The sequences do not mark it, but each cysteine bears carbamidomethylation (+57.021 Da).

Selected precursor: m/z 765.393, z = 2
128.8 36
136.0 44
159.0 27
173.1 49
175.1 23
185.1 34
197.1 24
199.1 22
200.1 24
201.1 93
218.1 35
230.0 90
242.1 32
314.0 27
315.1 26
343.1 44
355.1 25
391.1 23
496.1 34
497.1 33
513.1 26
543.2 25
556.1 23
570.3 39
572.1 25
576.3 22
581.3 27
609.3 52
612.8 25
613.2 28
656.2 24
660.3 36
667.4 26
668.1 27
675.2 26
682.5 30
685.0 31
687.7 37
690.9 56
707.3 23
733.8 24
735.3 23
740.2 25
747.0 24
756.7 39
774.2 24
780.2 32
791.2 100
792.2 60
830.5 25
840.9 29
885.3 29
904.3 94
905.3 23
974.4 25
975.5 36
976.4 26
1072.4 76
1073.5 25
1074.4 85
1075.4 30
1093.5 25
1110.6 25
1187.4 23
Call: DNILGILPTSDESR [almost certain]
Mods: none | Calculated mass: 1528.7733 Da | Matched intensity: 32% | Backbone bonds with an ion: 8 of 13 | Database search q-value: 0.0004 | Neutral mass: 1528.771 Da | Stretches of unproven order: D1-N2, P8-D11, E12-S13
Explained peaks:
y1: 175.1
b2: 230.0
b3: 343.1
y3: 391.1
b5-NH3: 496.1
b5: 513.1
b6-NH3: 609.3
y7-NH3: 774.2
y7: 791.2
y7 M+1: 792.2
y8: 904.3
y8 M+1: 905.3
y10: 1074.4
y10 M+1: 1075.4
y11: 1187.4

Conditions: This one is from Trichodesmium erythraeum IMS101. Sample details: strain: IMS101. Peptides were generated by digestion with trypsin. Instrument of acquisition: Orbitrap Fusion. Fragment masses are of low resolution, good to about 0.5 m/z.